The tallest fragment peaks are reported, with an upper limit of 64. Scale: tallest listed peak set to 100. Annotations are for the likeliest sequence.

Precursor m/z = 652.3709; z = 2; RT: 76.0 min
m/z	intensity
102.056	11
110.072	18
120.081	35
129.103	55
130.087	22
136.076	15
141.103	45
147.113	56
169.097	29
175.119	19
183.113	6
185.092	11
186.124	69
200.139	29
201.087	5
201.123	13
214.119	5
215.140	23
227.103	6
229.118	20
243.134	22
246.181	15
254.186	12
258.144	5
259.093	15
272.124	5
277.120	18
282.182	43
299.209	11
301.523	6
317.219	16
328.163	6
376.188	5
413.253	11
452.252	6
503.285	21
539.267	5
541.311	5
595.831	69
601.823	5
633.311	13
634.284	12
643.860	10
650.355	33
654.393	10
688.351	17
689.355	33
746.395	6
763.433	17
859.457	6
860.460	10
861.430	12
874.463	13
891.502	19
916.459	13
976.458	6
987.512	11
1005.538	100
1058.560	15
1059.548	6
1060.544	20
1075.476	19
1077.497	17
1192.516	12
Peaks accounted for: 147.113 [y1], 246.181 [y2], 317.219 [y3], 503.285 [y5], 650.355 [y6], 763.433 [y7], 891.502 [y8], 1005.538 [y9], 595.831 [y10++], 299.209 [b2], 413.253 [b3], 541.311 [b4], 654.393 [b5], 987.512 [b8], 1058.560 [b9], 129.103 [y1-H2O], 130.087 [y1-NH3], 874.463 [y8-NH3], 282.182 [b2-NH3], 643.860 [precursor-NH3++], 201.087 [EA internal], 102.056 [imm E], 120.081 [imm F]
Leading candidate: IK(cam)NQIFGEAVK
Conf.: 0.75
Precursor neutral mass: 1302.727 Da

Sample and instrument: Experimental condition: organism: Gallus gallus; fraction: high-pH fraction 7. Digestion was done with trypsin. These are HCD spectra acquired on Q Exactive.